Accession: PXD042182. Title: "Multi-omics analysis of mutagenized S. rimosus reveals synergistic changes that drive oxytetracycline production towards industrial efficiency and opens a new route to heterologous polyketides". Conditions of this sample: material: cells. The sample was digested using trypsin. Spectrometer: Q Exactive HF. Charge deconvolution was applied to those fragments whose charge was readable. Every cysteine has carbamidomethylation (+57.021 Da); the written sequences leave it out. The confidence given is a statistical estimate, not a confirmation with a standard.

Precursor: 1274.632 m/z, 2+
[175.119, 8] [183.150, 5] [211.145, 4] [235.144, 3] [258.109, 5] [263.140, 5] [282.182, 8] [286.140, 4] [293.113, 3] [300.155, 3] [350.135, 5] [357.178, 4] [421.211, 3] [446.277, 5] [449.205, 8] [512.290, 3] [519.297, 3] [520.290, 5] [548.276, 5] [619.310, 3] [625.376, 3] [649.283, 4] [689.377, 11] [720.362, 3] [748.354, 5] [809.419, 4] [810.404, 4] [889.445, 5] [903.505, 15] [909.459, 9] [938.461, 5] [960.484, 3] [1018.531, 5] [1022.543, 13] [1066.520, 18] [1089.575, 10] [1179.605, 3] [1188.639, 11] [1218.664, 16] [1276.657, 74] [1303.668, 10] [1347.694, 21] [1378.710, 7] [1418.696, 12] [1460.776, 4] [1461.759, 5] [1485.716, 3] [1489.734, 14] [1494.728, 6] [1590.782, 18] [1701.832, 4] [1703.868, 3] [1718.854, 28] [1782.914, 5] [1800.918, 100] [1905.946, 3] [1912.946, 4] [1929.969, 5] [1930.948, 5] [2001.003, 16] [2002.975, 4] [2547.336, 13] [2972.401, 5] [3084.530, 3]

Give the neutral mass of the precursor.
Take the m/z, subtract 1.00728, multiply what remains by 2, and you get 2547.249 Da.

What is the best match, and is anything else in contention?
#1 VYEGVAEPLTADDVADTIGWAVTR (prob. 0.99)

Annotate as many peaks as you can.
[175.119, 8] [y1+] [183.150, 5] [int. PL-CO] [211.145, 4] [int. PL] [235.144, 3] [a2+] [258.109, 5] [unknown] [263.140, 5] [b2+] [282.182, 8] [unknown] [286.140, 4] [int. EGV] [293.113, 3] [int. YE] [300.155, 3] [int. VAE] [350.135, 5] [int. YEG] [357.178, 4] [int. EGVA] [421.211, 3] [a4+] [446.277, 5] [y4+] [449.205, 8] [b4+] [512.290, 3] [unknown] [519.297, 3] [unknown] [520.290, 5] [unknown] [548.276, 5] [b5+] [619.310, 3] [b6+] [625.376, 3] [unknown] [649.283, 4] [unknown] [689.377, 11] [y6+] [720.362, 3] [a7+] [748.354, 5] [b7+] [809.419, 4] [unknown] [810.404, 4] [unknown] [889.445, 5] [unknown] [903.505, 15] [y8+] [909.459, 9] [unknown] [938.461, 5] [unknown] [960.484, 3] [unknown] [1018.531, 5] [y9+] [1022.543, 13] [unknown] [1066.520, 18] [unknown] [1089.575, 10] [y10+] [1179.605, 3] [unknown] [1188.639, 11] [y11+] [1218.664, 16] [unknown] [1276.657, 74] [unknown] [1303.668, 10] [y12+] [1347.694, 21] [unknown] [1378.710, 7] [unknown] [1418.696, 12] [y13+] [1460.776, 4] [unknown] [1461.759, 5] [unknown] [1485.716, 3] [unknown] [1489.734, 14] [y14+] [1494.728, 6] [unknown] [1590.782, 18] [y15+] [1701.832, 4] [unknown] [1703.868, 3] [y16+] [1718.854, 28] [unknown] [1782.914, 5] [y17-H2O+] [1800.918, 100] [y17+] [1905.946, 3] [unknown] [1912.946, 4] [y18-NH3+] [1929.969, 5] [y18+] [1930.948, 5] [unknown] [2001.003, 16] [y19+] [2002.975, 4] [unknown] [2547.336, 13] [unknown] [2972.401, 5] [unknown] [3084.530, 3] [unknown]

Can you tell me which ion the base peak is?
The ion observed at m/z 1800.918 is y17+. It represents the last 17 residues (PLTADDVADTIGWAVTR), charge 1+.